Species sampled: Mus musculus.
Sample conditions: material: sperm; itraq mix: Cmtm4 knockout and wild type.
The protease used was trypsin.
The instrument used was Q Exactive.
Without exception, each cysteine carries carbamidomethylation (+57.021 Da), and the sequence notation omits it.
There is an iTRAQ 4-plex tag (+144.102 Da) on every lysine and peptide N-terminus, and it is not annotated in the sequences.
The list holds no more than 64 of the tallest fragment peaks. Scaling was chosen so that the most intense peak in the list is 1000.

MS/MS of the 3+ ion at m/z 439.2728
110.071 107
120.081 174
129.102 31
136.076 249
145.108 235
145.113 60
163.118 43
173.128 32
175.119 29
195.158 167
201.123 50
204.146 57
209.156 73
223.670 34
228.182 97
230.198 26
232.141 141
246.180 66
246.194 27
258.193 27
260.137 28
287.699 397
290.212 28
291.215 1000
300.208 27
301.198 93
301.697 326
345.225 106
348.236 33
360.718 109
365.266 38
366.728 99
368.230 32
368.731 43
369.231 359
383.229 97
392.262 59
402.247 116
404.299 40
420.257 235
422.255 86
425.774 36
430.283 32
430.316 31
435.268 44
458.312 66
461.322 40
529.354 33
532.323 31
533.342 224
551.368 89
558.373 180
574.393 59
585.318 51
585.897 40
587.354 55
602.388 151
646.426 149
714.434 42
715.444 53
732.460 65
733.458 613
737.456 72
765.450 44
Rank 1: KGQYIFK
How sure: fairly confident, 95%
Modifications: only the fixed ones | Calculated mass: 1314.8025 Da | Explained intensity: 36% | Backbone bonds with an ion: 4 of 6 | Protein: Glutathione S-transferase kappa 1 (Gstk1, Q9DCM2) | Location: 62-68 | Protein's organism: Mus musculus | Precursor neutral mass: 1314.797 Da
Peak identities: 120.081 (imm(F)) | 136.076 (imm(Y)) | 145.108 (intact tag) | 209.156 (b1^2) | 291.215 (y1) | 301.697 (b3^2) | 383.229 (b4^2) | 551.368 (y3) | 574.393 (a3) | 602.388 (b3) | 714.434 (y4) | 737.456 (a4) | 765.450 (b4)